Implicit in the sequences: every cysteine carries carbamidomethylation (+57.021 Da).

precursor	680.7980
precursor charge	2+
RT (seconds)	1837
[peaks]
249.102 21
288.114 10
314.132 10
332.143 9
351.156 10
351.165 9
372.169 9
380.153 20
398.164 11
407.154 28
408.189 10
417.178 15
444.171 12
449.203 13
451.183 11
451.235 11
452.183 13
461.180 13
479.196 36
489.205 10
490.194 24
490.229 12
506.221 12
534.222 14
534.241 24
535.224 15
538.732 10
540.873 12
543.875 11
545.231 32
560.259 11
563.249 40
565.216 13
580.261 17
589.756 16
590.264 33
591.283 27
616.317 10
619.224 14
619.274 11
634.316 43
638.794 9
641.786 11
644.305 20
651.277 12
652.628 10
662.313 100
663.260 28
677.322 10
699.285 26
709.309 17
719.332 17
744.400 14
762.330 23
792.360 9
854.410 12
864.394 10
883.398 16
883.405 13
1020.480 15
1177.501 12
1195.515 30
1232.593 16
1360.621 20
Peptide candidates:
- AGATDFVGYETTE [very likely]
Modified residues: none
Explained intensity: 36%
Bonds covered: 4 of 12
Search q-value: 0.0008
Species: Caulobacter vibrioides
Residues the ladder does not order: A1-F6, E10-E13
Interpreted peaks:
  332.143 y(3)-H2O
  398.164 b(5)-H2O
  449.203 int. VGYE
  451.183 int. GYET
  461.180 y(4)-H2O
  479.196 y(4)
  545.231 b(6)-H2O
  563.249 b(6)
  634.316 a(7)
  644.305 b(7)-H2O
  662.313 b(7)
  699.285 y(6)
  719.332 b(8)
  864.394 b(9)-H2O
  1195.515 b(12)-H2O

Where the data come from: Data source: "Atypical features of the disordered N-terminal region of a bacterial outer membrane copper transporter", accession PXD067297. Organism: Caulobacter vibrioides NA1000. Recorded for this sample: strain: NA1000; medium: PYE. Digest: trypsin. The data come from timsTOF Pro.